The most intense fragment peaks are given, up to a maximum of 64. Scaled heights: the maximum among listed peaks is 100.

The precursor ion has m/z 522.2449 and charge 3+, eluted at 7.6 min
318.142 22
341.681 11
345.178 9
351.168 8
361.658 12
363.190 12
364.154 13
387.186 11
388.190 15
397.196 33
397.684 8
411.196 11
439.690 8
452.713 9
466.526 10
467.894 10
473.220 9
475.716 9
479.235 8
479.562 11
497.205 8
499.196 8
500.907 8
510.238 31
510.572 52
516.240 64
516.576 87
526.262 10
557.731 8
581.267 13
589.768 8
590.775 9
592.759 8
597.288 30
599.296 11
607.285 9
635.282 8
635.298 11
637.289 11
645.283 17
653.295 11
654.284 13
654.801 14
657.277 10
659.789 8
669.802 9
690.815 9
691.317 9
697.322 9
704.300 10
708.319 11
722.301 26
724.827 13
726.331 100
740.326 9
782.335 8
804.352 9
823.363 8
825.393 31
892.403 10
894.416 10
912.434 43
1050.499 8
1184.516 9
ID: EKEEHSIDAYESK - confident
Elemental formula: C66H101N17O27
Monoisotopic mass: 1563.7053 Da
Precursor mass error: +4.8 ppm
Intensity explained: 46%
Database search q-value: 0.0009
Neutral mass: 1563.713 Da
Assignments:
318.142 22 b5-H2O++
341.681 11 ?
345.178 9 y3-H2O
351.168 8 ?
361.658 12 b6-H2O++
363.190 12 y3
364.154 13 ?
387.186 11 b3
388.190 15 ?
397.196 33 ?
397.684 8 ?
411.196 11 ?
439.690 8 ?
452.713 9 ?
466.526 10 ?
467.894 10 ?
473.220 9 ?
475.716 9 b8-H2O++
479.235 8 ?
479.562 11 ?
497.205 8 ?
499.196 8 b4-NH3
500.907 8 ?
510.238 31 ?
510.572 52 ?
516.240 64 b4
516.576 87 precursor-NH3+++
526.262 10 ?
557.731 8 ?
581.267 13 y10-NH3++
589.768 8 y10++
590.775 9 ?
592.759 8 b10-H2O++
597.288 30 y5
599.296 11 ?
607.285 9 ?
635.282 8 b5-H2O
635.298 11 ?
637.289 11 ?
645.283 17 y11-H2O++
653.295 11 b5
654.284 13 y11++
654.801 14 ?
657.277 10 b11-H2O++
659.789 8 ?
669.802 9 ?
690.815 9 ?
691.317 9 ?
697.322 9 ?
704.300 10 ?
708.319 11 ?
722.301 26 b6-H2O
724.827 13 ?
726.331 100 ?
740.326 9 b6
782.335 8 ?
804.352 9 ?
823.363 8 ?
825.393 31 y7
892.403 10 ?
894.416 10 y8-H2O
912.434 43 y8
1050.499 8 ?
1184.516 9 b10-H2O

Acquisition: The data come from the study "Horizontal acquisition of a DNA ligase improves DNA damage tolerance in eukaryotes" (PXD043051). The sample comes from Adineta vaga. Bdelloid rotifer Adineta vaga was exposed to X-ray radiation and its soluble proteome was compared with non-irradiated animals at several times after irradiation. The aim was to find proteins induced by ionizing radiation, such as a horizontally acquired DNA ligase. Experimental condition: material: whole animal soluble protein extract. Enzyme: trypsin. Spectra from timsTOF Pro.